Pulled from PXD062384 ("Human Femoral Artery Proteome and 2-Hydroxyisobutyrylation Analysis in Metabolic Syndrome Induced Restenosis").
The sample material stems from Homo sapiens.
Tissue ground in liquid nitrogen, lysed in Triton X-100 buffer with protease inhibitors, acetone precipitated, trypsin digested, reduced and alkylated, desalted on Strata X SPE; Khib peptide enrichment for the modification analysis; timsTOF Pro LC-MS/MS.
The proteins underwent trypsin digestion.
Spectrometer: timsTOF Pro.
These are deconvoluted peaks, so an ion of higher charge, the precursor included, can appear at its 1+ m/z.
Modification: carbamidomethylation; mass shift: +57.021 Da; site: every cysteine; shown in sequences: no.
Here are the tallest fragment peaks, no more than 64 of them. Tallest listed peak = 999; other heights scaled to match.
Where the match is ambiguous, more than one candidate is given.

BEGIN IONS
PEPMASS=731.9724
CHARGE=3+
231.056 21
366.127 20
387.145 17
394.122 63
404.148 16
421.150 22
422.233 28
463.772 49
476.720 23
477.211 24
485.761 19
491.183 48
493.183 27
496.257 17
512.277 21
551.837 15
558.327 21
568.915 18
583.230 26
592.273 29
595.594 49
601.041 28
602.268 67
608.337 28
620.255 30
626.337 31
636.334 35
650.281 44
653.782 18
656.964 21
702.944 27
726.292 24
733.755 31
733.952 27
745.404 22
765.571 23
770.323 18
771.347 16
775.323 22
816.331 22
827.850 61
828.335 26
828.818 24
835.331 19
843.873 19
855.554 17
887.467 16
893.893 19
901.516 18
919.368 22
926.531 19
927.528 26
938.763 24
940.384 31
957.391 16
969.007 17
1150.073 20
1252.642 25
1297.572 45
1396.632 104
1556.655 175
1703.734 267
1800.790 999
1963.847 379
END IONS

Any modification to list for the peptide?
No, there is none to report.

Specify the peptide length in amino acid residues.
It contains 17 residues.

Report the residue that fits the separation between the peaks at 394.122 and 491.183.
With a residue mass of 97.053, proline (P) matches the gap of 97.061.

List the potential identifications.
1) DDYPFCVDCYNHLYANK | 0.99

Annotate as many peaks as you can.
608.337  y5
745.404  y6
1297.572  y10
1396.632  y11
1556.655  y12
1703.734  y13
1800.790  y14
1963.847  y15
394.122  b3
491.183  b4
770.323  y12-NH3 2+
366.127  a3
726.292  precursor-NH3 3+

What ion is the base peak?
Ion: y14. m/z: 1800.790. Corresponds to the last 14 residues (PFCVDCYNHLYANK), charge 1+.

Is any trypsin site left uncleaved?
Zero.

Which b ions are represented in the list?
b3 and b4.